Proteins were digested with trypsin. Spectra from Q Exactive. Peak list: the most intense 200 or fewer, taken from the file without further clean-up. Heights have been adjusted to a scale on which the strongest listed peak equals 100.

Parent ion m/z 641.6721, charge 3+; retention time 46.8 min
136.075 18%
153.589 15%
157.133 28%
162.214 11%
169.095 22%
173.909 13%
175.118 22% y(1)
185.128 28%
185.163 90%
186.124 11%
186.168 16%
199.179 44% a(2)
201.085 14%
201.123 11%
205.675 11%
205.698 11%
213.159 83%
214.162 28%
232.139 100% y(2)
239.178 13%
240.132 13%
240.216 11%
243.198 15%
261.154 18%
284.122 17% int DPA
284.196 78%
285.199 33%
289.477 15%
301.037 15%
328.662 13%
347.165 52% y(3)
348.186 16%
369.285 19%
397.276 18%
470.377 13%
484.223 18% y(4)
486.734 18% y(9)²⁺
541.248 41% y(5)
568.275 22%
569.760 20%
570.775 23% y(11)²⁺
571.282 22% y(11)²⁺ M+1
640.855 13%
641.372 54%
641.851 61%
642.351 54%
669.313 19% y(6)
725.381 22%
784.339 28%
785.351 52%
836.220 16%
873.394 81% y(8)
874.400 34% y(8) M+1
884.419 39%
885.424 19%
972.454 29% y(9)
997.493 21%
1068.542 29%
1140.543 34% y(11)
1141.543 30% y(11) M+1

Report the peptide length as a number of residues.
Length: 18 residues.

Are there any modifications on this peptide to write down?
Yes. Mods: deamidation on N16.

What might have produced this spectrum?
IIKEAIDPAVGFQGHN[Deamidated]GR (high)

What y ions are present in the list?
y1, y2, y3, y4, y5, y6, y8, y9 and y11.